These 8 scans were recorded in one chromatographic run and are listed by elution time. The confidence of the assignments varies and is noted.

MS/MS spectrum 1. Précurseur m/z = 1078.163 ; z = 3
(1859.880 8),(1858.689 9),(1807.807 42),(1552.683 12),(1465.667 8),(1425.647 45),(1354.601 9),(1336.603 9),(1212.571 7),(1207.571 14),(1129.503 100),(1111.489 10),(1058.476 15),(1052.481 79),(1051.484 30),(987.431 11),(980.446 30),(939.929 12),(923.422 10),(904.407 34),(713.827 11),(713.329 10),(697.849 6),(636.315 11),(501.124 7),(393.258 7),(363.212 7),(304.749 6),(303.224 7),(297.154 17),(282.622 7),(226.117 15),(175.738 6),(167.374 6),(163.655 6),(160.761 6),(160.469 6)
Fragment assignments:
226.12	int. PQ
297.15	b(3)-H2O
636.32	y(6)
713.33	b(15)++
713.83	b(15)++ isotope
904.41	y(18)++
923.42	y(9)
939.93	y(19)++
980.45	y(10)
987.43	b(10)
1051.48	y(11)
1052.48	y(21)++
1058.48	b(11)
1111.49	b(12)-H2O
1129.50	b(12)
1207.57	y(12)
1336.60	y(13)
1425.65	b(15)
1465.67	y(14)
1552.68	y(15)
1807.81	y(18)
Top candidate: KGEGDAATEQAAPQAPASSEEK(fo)AGSAETESATK
Probability correct: 40%
Alternatives: n/a

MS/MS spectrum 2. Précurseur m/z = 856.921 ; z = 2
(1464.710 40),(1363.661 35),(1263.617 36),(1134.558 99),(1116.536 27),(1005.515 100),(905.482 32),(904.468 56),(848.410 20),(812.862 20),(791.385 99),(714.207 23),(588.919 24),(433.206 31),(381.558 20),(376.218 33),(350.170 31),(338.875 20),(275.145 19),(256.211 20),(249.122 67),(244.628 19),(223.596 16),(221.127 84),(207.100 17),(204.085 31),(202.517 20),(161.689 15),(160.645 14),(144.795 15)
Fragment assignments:
221.13	a(2)
249.12	b(2)
350.17	b(3)
376.22	y(3)
433.21	b(4)-H2O
791.39	y(7)
848.41	precursor-NH3++
904.47	y(8)
1005.52	y(9)
1134.56	y(10)
1363.66	y(12)
1464.71	y(13)
Top candidate: TFTTQETITNAETAK(cam)
Probability correct: 15%
Alternatives: TFTTQETITNAE(cam)TAK 10%

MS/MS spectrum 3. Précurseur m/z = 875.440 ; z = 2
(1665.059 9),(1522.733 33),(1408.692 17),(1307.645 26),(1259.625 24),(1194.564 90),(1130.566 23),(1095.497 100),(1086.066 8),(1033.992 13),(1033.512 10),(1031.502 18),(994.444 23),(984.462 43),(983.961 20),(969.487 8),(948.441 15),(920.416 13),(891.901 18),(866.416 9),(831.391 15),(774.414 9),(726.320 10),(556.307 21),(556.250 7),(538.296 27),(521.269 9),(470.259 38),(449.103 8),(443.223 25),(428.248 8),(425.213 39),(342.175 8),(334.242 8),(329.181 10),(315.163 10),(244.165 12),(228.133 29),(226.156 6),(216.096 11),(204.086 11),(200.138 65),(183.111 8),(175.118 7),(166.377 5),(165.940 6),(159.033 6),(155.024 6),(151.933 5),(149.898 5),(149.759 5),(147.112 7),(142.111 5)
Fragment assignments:
147.11	y(1)
200.14	a(2)
216.10	int. NT
226.16	y(2)-H2O
228.13	b(2)
244.17	y(2)
329.18	int. INT
342.18	b(3)
425.21	b(4)-H2O
428.25	int. NTLV
443.22	b(4)
470.26	y(4)
538.30	b(5)-H2O
556.31	b(5)
831.39	y(7)
994.44	y(8)
1031.50	y(9)-CH4SO
1095.50	y(9)
1130.57	y(10)-CH4SO
1194.56	y(10)
1307.65	y(11)
1408.69	y(12)
1522.73	y(13)
Top candidate: (cam)-GINTLVTYDM(ox)VPEPK
Probability correct: 65%
Alternatives: n/a

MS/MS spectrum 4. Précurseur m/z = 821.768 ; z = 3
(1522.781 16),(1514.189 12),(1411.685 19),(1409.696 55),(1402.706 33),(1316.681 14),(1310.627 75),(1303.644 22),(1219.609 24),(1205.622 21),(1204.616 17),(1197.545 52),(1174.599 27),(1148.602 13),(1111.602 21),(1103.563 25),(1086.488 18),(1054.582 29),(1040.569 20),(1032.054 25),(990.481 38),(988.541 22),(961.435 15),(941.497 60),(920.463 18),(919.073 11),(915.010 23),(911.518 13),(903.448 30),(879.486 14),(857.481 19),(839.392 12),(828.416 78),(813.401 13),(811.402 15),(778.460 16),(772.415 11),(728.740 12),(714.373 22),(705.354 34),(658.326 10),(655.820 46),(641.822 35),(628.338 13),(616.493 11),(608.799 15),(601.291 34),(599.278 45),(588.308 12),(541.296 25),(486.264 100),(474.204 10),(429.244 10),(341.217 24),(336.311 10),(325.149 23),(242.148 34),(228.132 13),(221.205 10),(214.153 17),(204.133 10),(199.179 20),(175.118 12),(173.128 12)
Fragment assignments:
204.13	y(1)
228.13	int. LN
341.22	int. LIN
486.26	y(4)
599.28	b(11)++
601.29	y(5)
655.82	b(12)++
705.35	b(13)++
714.37	y(6)
828.42	y(7)
941.50	y(8)
1054.58	y(9)
1197.55	b(11)
1310.63	b(12)
1409.70	b(13)
1522.78	b(14)
Top candidate: YALNHPDTVEGLVLINIDPNAK(cam)
Probability correct: 40%
Alternatives: n/a

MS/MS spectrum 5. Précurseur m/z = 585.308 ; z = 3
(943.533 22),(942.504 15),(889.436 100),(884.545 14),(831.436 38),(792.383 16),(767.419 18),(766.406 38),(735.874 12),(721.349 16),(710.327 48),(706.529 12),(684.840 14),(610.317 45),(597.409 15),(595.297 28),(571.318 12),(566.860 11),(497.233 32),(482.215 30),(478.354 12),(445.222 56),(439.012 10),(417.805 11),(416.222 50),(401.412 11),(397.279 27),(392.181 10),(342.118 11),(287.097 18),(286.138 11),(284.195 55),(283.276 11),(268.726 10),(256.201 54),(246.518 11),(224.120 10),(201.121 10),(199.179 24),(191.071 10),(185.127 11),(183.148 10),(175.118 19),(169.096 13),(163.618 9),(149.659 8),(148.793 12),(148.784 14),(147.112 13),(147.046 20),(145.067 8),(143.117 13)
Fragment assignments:
147.11	y(1)
287.10	b(2)
445.22	y(8)++
497.23	b(4)
610.32	b(5)
721.35	y(6)
766.41	b(7)
792.38	y(7)
889.44	y(8)
Top candidate: (cam)-NDPLLVGVPASENPFK
Probability correct: 70%
Alternatives: n/a

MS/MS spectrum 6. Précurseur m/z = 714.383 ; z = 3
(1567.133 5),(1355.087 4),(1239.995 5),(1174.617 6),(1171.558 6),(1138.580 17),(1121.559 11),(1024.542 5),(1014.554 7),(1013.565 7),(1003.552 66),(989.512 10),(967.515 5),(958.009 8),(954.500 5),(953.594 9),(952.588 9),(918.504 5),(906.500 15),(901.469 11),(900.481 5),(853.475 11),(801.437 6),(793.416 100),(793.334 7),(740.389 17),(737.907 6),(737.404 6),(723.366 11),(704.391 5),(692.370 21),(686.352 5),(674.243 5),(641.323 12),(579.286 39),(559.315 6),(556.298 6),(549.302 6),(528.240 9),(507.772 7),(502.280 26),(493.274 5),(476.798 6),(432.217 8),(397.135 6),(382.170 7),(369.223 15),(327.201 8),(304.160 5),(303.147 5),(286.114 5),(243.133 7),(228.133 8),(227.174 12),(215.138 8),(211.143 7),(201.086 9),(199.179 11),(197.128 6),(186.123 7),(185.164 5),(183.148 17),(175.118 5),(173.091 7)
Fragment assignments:
173.09	a(2)
175.12	y(1)
183.15	int. PI-CO
197.13	int. IT-H2O
201.09	b(2)
211.14	int. PI
215.14	int. IT
228.13	int. IN
286.11	int. NGN
304.16	y(2)
327.20	int. GK(fo)L
432.22	y(3)
493.27	y(8)-H2O++
502.28	y(8)++
528.24	b(5)
579.29	y(4)
641.32	b(6)
692.37	y(5)
723.37	b(7)-NH3
740.39	b(7)
793.42	y(6)
853.48	b(8)
906.50	y(7)
967.52	b(9)
1003.55	y(8)
1024.54	b(10)
1121.56	b(11)-NH3
1138.58	b(11)
1174.62	y(10)
Top candidate: AENGK(fo)LVINGNPITIFQER
Probability correct: 75%
Alternatives: (fo)-AENGKLVINGNPITIFQER 5%

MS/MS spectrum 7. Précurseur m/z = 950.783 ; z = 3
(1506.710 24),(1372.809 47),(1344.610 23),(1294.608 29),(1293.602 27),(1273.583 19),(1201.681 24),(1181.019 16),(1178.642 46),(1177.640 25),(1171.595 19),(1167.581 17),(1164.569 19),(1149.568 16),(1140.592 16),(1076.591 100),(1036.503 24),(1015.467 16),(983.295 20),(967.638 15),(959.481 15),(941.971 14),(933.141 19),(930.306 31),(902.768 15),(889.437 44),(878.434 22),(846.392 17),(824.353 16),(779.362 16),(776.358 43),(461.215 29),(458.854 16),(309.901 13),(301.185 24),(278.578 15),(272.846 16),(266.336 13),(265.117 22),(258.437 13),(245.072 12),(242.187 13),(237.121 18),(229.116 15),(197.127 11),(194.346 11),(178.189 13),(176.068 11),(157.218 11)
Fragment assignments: no assignments
Top candidate: unknown

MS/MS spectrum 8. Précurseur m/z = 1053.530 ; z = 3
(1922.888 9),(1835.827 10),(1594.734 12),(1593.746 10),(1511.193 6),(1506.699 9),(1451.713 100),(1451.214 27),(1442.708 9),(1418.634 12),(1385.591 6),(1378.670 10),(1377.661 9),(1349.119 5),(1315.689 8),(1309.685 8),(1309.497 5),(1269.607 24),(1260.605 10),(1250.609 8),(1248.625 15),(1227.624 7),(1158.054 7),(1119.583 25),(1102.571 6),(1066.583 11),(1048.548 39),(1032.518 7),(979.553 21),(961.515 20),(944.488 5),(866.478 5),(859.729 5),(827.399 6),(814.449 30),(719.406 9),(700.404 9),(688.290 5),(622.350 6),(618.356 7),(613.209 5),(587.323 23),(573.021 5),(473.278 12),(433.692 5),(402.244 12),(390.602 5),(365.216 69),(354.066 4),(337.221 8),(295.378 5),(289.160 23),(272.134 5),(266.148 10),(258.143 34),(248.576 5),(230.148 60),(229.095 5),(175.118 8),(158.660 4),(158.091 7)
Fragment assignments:
158.09	y(1)-NH3
175.12	y(1)
230.15	a(2)
258.14	b(2)
266.15	int. PPA
272.13	y(2)-NH3
289.16	y(2)
365.22	int. VPPA
402.24	y(3)
473.28	y(4)
587.32	y(5)
622.35	b(6)
700.40	y(6)
719.41	b(7)
814.45	y(7)
944.49	y(8)-NH3
961.52	y(8)
1048.55	y(9)
1119.58	y(10)
1248.63	y(11)
1260.61	y(24)-NH3++
1377.66	y(12)
1378.67	y(12) isotope
1442.71	y(28)-NH3++
1451.21	y(28)++
1506.70	y(13)
1593.75	y(14)
1835.83	y(17)
1922.89	y(18)
Top candidate: (cam)-TVPPAVPGVTFLSGGQSEEEASFNLNAINR
Probability correct: 50%
Alternatives: n/a

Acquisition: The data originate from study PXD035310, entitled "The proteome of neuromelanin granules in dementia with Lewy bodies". Organism of origin: Homo sapiens. The protein sample was treated with trypsin for digestion. Measured on Orbitrap Fusion Lumos (HCD).